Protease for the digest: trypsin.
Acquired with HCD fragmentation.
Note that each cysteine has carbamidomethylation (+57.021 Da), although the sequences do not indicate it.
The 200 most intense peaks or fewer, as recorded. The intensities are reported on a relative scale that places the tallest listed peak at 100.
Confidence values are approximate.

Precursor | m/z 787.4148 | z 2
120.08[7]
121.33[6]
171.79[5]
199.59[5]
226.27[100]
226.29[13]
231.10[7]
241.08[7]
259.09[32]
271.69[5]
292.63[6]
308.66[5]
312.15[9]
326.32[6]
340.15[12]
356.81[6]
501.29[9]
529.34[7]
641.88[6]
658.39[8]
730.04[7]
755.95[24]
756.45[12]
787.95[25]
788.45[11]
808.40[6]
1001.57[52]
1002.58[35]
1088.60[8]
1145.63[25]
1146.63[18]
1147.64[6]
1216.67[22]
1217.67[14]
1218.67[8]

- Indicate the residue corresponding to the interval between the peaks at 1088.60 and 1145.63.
  The difference is 57.03, which corresponds to glycine (G), residue mass 57.02.

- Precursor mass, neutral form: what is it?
  That works out to 1572.815 Da: (m/z − 1.00728) × 2.

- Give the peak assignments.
  y4 529.34, y5 +E 658.39, y8 +PFV 1001.57, y8^2 501.29, y9 +S 1088.60, y10 +G 1145.63, y11 +A 1216.67, b2 +EE 259.09, b2-H2O 241.08, b3-H2O 340.15, a2 231.10, F immonium 120.08, y8 iso1 1002.58, y10 iso1 1146.63, y10 iso2 1147.64, y11 iso1 1217.67, y11 iso2 1218.67

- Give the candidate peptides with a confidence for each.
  {"EEVAGSPFVEQLLR": "99%"}

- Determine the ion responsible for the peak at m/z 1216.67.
  m/z 1216.67 = y11; the last 11 residues (AGSPFVEQLLR), charge 1+.

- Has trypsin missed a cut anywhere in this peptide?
  None present.